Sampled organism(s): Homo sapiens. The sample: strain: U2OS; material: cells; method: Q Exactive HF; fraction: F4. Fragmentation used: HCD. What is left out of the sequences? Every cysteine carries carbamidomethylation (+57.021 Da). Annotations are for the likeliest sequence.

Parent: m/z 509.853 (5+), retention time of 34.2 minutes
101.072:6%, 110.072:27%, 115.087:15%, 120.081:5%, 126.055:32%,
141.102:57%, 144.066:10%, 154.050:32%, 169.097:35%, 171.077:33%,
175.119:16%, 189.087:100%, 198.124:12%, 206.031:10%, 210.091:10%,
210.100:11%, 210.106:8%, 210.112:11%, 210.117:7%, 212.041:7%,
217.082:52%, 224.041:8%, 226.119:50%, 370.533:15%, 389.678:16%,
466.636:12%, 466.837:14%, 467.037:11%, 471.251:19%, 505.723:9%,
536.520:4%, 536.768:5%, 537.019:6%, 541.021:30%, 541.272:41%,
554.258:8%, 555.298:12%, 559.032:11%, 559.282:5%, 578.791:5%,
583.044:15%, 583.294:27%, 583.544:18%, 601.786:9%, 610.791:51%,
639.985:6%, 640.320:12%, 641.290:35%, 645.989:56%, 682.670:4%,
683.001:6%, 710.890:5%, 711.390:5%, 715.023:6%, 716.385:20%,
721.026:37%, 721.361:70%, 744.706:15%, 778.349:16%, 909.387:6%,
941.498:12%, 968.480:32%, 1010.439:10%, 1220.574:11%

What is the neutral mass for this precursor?
Subtract 1.00728 from the m/z and multiply the result by 5: 2544.229 Da.

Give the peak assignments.
y1 +R = 175.119, y4 +TYD = 554.258, y5 +S = 641.290, y6 +H = 778.349, y6 2+ = 389.678, y7 +M = 909.387, y8 +T = 1010.439, y8 2+ = 505.723, y10 +PL = 1220.574, y10 2+ = 610.791, y16 2+ = 968.480, y16 3+ = 645.989, y18 3+ +PQ = 721.026, y19 3+ +A = 744.706, y20 5+ +P = 466.636, b2 +SE = 217.082, y10-H2O 2+ = 601.786, a2 = 189.087, int. PA-CO = 141.102, int. PA = 169.097, int. PQ-CO = 198.124, int. PQ = 226.119, int. PHRPLD = 716.385, imm Q = 101.072, imm H = 110.072, y20 5+ isotope = 466.837, y20 5+ 2nd isotope = 467.037, y18 3+ isotope = 721.361

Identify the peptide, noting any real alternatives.
SEPAPQPHRPLDPLTMHSTYDR (near certain, 99%)